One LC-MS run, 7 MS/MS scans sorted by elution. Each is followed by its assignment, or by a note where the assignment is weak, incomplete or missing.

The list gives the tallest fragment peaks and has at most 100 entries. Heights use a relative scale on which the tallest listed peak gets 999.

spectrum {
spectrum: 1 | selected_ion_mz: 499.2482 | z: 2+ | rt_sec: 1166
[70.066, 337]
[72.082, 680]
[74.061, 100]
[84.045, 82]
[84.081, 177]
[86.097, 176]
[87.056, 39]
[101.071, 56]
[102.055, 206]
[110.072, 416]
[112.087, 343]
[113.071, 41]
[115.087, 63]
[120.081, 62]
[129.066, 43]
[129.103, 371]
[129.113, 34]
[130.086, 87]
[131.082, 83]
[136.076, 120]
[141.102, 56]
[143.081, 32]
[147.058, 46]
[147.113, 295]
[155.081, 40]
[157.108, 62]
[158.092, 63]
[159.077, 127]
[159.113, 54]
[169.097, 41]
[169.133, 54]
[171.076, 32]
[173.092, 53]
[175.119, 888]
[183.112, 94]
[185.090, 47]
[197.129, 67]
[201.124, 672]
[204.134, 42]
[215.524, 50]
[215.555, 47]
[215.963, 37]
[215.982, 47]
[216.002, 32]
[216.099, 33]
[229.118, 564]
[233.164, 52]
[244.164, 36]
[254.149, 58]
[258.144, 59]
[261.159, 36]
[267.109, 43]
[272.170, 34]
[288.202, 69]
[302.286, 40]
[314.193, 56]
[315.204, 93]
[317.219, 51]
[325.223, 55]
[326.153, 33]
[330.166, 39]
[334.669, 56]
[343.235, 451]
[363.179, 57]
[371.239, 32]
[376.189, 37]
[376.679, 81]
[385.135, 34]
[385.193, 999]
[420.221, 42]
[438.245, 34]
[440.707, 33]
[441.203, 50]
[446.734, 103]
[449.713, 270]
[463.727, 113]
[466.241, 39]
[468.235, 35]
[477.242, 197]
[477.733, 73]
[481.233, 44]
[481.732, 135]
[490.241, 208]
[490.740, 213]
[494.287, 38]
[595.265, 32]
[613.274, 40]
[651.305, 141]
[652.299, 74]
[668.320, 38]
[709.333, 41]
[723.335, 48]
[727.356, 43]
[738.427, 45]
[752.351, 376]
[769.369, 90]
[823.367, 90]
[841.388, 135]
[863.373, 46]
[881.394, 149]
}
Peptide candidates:
#1 VETC[Propionamide]YRR (0.90)
Matched peaks:
- 72.08: imm. V
- 74.06: imm. T
- 84.05: imm. E-H2O
- 102.06: imm. E
- 112.09: imm. R-NH3
- 129.11: imm. R
- 136.08: imm. Y
- 157.11: y1-H2O+
- 158.09: y1-NH3+
- 175.12: y1+
- 201.12: a2+
- 229.12: b2+
- 314.19: y2-NH3+
- 326.15: y4-NH3++
- 330.17: b3+
- 334.67: y4++
- 376.19: y5-H2O++
- 376.68: y5-NH3++
- 385.19: y5++
- 440.71: y6-H2O++
- 441.20: y6-NH3++
- 449.71: y6++
- 490.24: precursor-H2O++
- 490.74: precursor-NH3++
- 494.29: y3+
- 595.27: internal-TC[Propionamide]YR
- 651.31: y4-NH3+
- 752.35: y5-NH3+
- 769.37: y5+
- 881.39: y6-NH3+

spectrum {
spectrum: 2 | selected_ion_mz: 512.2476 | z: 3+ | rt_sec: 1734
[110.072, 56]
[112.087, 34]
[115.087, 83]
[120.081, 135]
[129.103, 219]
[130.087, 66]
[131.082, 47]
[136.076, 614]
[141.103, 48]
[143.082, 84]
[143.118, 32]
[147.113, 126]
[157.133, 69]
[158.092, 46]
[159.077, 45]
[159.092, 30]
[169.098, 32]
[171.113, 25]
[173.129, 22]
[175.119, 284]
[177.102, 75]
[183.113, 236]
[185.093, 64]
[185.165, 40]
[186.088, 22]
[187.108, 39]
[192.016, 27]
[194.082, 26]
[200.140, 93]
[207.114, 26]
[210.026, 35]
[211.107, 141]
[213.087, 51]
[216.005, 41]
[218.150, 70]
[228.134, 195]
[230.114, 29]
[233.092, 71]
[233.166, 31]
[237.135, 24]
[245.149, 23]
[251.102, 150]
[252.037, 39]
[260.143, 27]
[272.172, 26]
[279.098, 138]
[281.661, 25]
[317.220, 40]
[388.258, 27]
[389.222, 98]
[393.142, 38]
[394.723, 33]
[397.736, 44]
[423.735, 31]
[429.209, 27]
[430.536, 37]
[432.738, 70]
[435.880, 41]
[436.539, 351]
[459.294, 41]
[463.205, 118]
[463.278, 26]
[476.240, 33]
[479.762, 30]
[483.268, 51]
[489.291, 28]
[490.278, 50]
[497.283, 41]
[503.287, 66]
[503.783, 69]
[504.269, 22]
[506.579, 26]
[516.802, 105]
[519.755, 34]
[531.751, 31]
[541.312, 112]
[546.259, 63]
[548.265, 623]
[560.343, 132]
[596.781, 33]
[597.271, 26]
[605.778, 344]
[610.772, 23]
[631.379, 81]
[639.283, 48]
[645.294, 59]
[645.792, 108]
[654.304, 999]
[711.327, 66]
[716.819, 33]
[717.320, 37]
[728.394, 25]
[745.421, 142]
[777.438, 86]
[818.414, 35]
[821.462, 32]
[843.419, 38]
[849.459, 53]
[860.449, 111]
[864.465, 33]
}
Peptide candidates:
#1 LNPDGSM[Dioxidation]GLEASRR (0.90)
Matched peaks:
- 112.09: imm. R-NH3
- 158.09: y1-NH3+
- 175.12: y1+
- 200.14: a2+
- 211.11: b2-NH3+
- 228.13: b2+
- 245.15: y4++
- 394.72: y7++
- 436.54: y12+++
- 476.24: y8++
- 489.29: y4+
- 519.76: y9++
- 548.27: y10++
- 597.27: y11-NH3++
- 605.78: y11++
- 645.29: y12-H2O++
- 645.79: y12-NH3++
- 654.30: y12++
- 711.33: y13++

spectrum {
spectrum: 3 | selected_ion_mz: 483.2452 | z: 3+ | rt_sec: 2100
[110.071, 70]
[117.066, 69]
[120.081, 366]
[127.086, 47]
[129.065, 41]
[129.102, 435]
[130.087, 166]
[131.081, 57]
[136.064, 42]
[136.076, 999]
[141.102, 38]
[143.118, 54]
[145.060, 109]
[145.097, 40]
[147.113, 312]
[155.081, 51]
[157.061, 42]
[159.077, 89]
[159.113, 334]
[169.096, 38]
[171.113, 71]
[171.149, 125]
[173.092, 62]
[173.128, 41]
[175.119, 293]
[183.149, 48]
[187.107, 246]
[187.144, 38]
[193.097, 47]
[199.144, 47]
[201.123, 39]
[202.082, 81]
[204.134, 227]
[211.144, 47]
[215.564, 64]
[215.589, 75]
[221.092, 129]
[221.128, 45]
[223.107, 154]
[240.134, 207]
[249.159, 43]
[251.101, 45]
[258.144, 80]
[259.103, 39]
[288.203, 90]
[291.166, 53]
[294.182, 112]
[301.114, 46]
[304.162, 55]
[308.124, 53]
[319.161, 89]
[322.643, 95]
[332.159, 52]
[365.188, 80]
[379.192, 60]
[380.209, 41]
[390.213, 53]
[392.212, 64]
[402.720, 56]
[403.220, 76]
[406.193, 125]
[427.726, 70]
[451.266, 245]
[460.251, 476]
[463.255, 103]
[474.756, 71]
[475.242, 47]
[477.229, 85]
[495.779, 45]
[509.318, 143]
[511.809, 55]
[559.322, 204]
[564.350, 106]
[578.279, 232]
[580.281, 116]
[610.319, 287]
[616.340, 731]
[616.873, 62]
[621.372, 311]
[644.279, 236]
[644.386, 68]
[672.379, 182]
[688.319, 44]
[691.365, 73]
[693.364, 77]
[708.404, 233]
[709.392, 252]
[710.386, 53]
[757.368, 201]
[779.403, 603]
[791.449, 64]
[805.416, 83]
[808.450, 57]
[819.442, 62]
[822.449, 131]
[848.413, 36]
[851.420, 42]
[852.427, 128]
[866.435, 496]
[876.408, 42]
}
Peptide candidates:
#1 AMRP[Oxidation]GDILTASN[Deamidated]GK (0.55)
#2 AM[Oxidation]RPGDILTASN[Deamidated]GK (0.40)
Positional isomers that this scan does not fully resolve.
Matched peaks (best match):
- 129.10: y1-H2O+
- 130.09: y1-NH3+
- 147.11: y1+
- 187.11: y2-NH3+
- 204.13: y2+
- 319.16: y3+
- 322.64: b6++
- 379.19: b7++
- 402.72: y8++
- 406.19: y4+
- 477.23: y5+
- 578.28: y6+
- 644.28: b6+
- 691.37: y7+
- 757.37: b7+
- 852.43: b8-H2O+

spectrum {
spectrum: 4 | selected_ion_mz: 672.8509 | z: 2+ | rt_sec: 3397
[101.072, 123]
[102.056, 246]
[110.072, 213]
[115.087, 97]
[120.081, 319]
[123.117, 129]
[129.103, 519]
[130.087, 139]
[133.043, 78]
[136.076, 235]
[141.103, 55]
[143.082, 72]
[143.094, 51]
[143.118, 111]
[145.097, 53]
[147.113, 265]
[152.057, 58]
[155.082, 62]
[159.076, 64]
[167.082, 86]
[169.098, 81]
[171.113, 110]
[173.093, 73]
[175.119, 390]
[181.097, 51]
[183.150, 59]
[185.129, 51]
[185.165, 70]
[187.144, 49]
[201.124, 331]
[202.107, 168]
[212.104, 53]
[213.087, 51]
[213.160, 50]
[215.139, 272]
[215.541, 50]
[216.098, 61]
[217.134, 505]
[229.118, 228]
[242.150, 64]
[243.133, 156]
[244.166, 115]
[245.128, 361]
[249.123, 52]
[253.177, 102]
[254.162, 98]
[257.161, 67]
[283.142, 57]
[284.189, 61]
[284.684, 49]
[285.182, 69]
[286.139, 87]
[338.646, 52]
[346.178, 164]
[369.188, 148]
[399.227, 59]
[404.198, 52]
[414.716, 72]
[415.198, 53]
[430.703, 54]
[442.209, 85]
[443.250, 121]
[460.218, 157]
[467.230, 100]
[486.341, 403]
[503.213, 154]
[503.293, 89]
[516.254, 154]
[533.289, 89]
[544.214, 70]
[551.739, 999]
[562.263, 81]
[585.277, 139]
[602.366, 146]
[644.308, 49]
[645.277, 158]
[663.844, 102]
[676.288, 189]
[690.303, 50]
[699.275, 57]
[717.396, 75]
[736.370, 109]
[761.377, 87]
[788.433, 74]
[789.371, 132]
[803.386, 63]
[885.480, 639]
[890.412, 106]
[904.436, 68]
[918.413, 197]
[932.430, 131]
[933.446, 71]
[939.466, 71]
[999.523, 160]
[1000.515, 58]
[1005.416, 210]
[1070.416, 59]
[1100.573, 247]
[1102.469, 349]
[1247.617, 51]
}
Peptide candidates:
#1 PFTNPADVAASVR (0.99)
Matched peaks:
- 120.08: imm. F
- 175.12: y1+
- 217.13: a2+
- 242.15: internal-VAA
- 245.13: b2+
- 257.16: y2-NH3+
- 283.14: internal-NPA
- 286.14: internal-ADV
- 346.18: b3+
- 442.21: b4-H2O+
- 443.25: y9++
- 460.22: b4+
- 503.29: y5+
- 602.37: y6+
- 663.84: precursor-H2O++
- 717.40: y7+
- 788.43: y8+
- 885.48: y9+
- 999.52: y10+
- 1100.57: y11+
- 1247.62: y12+

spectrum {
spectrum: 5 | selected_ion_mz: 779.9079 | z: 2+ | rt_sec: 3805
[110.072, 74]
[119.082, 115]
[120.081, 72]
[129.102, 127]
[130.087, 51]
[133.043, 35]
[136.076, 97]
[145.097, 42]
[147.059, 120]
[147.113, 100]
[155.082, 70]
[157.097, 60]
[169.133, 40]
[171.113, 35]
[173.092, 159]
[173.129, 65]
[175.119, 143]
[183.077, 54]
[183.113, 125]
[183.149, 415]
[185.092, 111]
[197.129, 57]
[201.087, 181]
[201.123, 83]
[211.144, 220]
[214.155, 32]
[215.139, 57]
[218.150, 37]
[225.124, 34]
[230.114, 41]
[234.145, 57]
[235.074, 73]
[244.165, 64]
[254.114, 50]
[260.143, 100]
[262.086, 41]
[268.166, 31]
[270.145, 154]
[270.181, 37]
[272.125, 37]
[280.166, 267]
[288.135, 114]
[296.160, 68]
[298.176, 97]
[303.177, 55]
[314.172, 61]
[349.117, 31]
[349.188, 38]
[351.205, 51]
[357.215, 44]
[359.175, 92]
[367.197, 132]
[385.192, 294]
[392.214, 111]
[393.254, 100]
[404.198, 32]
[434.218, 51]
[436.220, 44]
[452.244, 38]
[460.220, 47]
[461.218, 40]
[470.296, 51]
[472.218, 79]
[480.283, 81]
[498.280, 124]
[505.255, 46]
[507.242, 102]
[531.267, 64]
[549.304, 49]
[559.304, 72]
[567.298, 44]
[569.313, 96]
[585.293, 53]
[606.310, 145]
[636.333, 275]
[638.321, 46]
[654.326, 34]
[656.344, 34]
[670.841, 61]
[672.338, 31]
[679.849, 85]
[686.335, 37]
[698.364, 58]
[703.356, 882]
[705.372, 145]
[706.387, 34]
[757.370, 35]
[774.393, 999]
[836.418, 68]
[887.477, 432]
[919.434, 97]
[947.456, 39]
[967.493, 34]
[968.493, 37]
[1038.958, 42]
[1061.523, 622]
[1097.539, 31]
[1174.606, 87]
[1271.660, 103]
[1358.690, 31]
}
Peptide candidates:
#1 ISSPIC[Propionamide]IAPTAMQR (0.90)
Matched peaks:
- 145.10: internal-TA-CO
- 155.08: internal-TA-H2O
- 157.10: internal-SP-CO
- 173.09: internal-TA
- 173.13: a2+
- 175.12: y1+
- 183.11: b2-H2O+
- 183.15: internal-PI-CO
- 185.09: internal-SP
- 201.12: b2+
- 211.14: internal-PI
- 254.11: internal-SSP-H2O
- 260.14: internal-IC[Propionamide]-CO
- 270.15: b3-H2O+
- 272.13: internal-SSP
- 280.17: internal-SPI-H2O
- 288.14: internal-IC[Propionamide]
- 298.18: internal-SPI
- 303.18: y2+
- 359.18: internal-C[Propionamide]IA
- 367.20: b4-H2O+
- 385.19: internal-PIC[Propionamide]
- 434.22: y3+
- 480.28: b5-H2O+
- 505.26: y4+
- 531.27: y9++
- 569.31: internal-PIC[Propionamide]IA
- 636.33: y11++
- 654.33: b6-H2O+
- 670.84: y12-H2O++
- 672.34: b6+
- 679.85: y12++
- 686.34: y6-NH3+
- 703.36: y6+
- 757.37: y7-NH3+
- 774.39: y7+
- 887.48: y8+
- 1061.52: y9+
- 1174.61: y10+
- 1271.66: y11+
- 1358.69: y12+

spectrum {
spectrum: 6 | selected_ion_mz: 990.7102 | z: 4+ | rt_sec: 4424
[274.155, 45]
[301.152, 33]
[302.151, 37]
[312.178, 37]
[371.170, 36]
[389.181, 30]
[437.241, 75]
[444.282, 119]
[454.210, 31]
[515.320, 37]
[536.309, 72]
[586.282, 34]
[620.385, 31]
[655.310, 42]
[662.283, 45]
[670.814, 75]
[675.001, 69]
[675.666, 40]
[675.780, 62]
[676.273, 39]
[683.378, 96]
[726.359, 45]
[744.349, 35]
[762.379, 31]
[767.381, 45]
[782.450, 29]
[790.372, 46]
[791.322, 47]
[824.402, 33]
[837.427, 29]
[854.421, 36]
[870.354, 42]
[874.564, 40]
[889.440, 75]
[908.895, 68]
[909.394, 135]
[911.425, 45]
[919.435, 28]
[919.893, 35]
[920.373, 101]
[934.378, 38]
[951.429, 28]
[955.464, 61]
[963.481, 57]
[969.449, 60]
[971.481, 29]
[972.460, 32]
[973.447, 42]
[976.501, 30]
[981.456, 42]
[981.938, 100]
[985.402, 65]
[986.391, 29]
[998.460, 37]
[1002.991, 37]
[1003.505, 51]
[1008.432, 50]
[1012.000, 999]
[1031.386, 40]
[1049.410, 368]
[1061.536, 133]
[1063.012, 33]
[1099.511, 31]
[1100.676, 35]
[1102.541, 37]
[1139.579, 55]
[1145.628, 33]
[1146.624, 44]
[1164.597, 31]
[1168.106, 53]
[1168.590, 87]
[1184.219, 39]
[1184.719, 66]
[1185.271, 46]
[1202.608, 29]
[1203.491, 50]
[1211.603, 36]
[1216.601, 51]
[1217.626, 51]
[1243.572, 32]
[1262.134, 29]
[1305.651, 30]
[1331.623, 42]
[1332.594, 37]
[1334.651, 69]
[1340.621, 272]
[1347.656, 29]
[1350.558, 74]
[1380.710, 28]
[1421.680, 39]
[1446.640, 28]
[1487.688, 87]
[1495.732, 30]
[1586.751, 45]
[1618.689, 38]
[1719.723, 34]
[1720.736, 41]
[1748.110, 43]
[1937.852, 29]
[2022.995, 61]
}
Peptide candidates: no peptide assigned

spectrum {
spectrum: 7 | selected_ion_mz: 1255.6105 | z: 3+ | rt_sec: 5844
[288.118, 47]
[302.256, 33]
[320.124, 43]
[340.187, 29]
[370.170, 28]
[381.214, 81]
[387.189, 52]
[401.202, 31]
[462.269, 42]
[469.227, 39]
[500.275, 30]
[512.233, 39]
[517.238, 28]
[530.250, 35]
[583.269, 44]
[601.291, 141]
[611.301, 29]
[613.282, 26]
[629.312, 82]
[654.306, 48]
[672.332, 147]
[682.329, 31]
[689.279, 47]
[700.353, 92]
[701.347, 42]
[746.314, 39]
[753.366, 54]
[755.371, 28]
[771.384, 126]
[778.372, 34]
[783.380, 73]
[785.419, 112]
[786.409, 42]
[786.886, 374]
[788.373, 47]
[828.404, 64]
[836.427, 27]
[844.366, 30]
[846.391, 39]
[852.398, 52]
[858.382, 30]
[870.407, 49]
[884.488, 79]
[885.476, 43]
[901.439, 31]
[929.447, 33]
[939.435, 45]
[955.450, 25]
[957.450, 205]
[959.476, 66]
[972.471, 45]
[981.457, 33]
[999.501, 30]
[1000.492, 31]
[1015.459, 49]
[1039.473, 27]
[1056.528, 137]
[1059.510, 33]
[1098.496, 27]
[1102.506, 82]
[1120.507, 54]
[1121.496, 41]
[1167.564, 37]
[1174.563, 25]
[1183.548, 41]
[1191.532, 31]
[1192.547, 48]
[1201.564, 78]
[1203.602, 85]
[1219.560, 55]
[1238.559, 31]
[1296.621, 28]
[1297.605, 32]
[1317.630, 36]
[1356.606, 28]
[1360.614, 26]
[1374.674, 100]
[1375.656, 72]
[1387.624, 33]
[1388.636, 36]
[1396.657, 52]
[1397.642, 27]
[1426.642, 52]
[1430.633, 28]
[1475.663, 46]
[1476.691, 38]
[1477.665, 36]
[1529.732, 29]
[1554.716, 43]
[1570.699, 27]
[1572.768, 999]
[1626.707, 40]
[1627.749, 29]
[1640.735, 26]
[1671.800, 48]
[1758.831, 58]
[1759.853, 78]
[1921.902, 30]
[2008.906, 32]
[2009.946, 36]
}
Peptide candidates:
#1 LPYPGSAVVAESGGTGEGESETAAAVGGDNEPGLFSARR isolated at M+2 (0.55)
#2 EMQRSLTETEEALGGDLVLHAVTTYGATQGAEGSSR (0.15)
Different peptides fit this precursor.
Matched peaks (best match):
- 288.12: internal-AES
- 387.19: internal-VAES
- 785.42: b8+
- 884.49: b9+
- 959.48: y19++
- 1296.62: y27++
- 1375.66: y13+
- 1554.72: b17-H2O+
- 1572.77: b17+
- 1758.83: b19+

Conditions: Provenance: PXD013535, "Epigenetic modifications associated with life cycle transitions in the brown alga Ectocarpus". The sample is from Ectocarpus siliculosus. Recorded for this sample: strain: Ec32; material: histones from isolated nuclei; extract: acid-extracted histones, SDS-PAGE gel band, protease digest. The protease here was trypsin. The measurements used Q Exactive HF-X as the mass spectrometer and HCD for fragmentation.